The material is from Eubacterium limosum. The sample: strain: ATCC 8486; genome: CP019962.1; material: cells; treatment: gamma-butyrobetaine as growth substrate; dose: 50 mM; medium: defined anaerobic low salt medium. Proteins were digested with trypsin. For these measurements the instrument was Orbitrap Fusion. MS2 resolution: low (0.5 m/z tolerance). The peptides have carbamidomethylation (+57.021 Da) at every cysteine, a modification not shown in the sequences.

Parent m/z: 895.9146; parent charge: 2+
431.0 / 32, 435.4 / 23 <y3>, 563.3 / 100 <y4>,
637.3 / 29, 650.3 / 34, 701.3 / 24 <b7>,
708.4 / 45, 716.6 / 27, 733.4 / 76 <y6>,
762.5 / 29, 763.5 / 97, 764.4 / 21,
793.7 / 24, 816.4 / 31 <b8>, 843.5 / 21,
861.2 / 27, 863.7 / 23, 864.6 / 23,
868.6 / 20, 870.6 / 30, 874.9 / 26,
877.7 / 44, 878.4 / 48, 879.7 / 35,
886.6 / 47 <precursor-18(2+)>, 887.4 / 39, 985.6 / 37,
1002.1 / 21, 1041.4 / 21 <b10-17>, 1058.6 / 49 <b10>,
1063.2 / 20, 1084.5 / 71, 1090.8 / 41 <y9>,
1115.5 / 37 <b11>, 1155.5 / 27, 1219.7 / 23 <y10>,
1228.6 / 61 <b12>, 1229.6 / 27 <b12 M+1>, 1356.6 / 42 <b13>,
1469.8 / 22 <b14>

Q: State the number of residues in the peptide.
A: Residue count: 16.

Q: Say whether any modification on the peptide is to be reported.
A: Yes. To report: oxidation on M15.

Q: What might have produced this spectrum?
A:
* NADEAAEDLEGLQIM[Oxidation]R - 99%

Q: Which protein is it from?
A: Flavodoxin family protein (B2M23_09710, A0AAC9QUH4), residues 155 to 170.